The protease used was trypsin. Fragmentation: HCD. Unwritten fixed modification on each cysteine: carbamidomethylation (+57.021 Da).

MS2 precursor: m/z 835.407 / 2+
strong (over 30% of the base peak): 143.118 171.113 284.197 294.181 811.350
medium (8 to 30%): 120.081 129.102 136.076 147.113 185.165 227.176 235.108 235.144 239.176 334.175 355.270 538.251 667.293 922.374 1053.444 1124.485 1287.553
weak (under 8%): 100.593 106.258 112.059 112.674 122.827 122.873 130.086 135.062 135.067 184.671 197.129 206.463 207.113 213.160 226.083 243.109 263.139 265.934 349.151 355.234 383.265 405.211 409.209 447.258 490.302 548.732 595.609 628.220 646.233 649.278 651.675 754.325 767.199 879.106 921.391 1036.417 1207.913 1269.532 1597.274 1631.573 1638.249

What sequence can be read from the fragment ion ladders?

Charge 2+ and m/z 835.407 put the neutral mass of the precursor at 1668.799 Da.

y series, C-terminal residue first, counted from water plus a proton (19.018):
y1 147.113: +128.095 = K
y2 294.181: +147.068 = F
y3 409.209: +115.028 = D
y4 538.251: +129.042 = E
y5 667.293: +129.042 = E
y6 754.325: +87.032 = S
y7 811.350: +57.025 = G
y9 1053.444: +242.094 = possibly N + Q (order not shown)
y10 1124.485: +71.041 = A
y11 1287.553: +163.068 = Y
End of the y ladder to MH+: 382.25 = a stretch of undetermined residues

b ladder (N-terminus first), start = proton (1.007):
b2 171.113: +170.106 = possibly A + V, or G + L/I (order not shown)
b3 284.197: +113.084 = L/I
b4 383.265: +99.068 = V

Combined: [gap 170.106]LVYA[gap 242.094]GSEEDFK. These steps give only the mass of each gap. Leu and Ile weigh the same, so both are written L.

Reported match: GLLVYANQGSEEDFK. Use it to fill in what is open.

GL accounts for the 170.106 gap (calc. 170.106).
NQ accounts for the 242.094 gap (calc. 242.102).
Calculated mass 1668.800 Da; observed 1668.799 Da.

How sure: 99%
What each peak is:
120.081 → Imm-F
129.102 → y1-H2O+
130.086 → y1-NH3+
136.076 → Imm-Y
143.118 → a2+
147.113 → y1+
171.113 → b2+
185.165 → internal LV-CO
207.113 → internal YA-CO
213.160 → internal LV
227.176 → internal LL
235.108 → internal YA
235.144 → internal VY-CO
243.109 → internal NQ
263.139 → internal VY
284.197 → b3+
294.181 → y2+
334.175 → internal VYA
349.151 → internal YAN
355.270 → a4+
383.265 → b4+
409.209 → y3+
447.258 → internal LVYA
538.251 → y4+
649.278 → y5-H2O+
667.293 → y5+
754.325 → y6+
811.350 → y7+
921.391 → y8-H2O+
922.374 → y8-NH3+
1036.417 → y9-NH3+
1053.444 → y9+
1124.485 → y10+
1269.532 → y11-H2O+
1287.553 → y11+